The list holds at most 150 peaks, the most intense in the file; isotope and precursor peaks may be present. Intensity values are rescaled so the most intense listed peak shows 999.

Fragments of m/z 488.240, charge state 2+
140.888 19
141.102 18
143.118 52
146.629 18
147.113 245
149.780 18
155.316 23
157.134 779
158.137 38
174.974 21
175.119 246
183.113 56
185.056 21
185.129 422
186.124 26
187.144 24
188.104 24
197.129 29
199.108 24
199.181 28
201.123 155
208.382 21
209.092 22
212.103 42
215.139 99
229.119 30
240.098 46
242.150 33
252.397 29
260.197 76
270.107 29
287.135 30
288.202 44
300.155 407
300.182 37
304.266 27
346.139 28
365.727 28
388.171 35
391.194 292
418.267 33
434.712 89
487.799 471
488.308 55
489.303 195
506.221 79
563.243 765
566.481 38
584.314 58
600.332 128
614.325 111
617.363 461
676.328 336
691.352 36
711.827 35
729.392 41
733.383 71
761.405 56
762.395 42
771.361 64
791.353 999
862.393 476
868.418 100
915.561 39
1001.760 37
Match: LADLGDSER [0.99]
Molecular formula: C39H66N12O17
Calculated mass: 974.4669 Da
Backbone bonds with an ion: 7 of 8
Protein match: G-patch domain and KOW motifs-containing protein (Gpkow, Q56A08)
Protein's organism: Mus musculus
Neutral mass: 974.465 Da
Stretches of unproven order: S7-E8
Peaks accounted for:
175.12 y1
391.19 y3
506.22 y4
563.24 y5
676.33 y6
791.35 y7
862.39 y8
185.13 b2
300.16 b3
287.14 y2-NH3
157.13 a2
201.12 internal DL-CO
229.12 internal DL
158.14 a2 13C

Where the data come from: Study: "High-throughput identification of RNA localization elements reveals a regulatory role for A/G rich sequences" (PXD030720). Sample source (organism): Mus musculus. The sample: material: RNA pull-down eluate from differentiated neuronal cell lysate; extract: desthiobiotinylated RNA affinity purification. The protease here was trypsin. The instrument used was Q Exactive HF. Processing: isotope clusters collapsed and converted to charge 1; other peaks left as measured.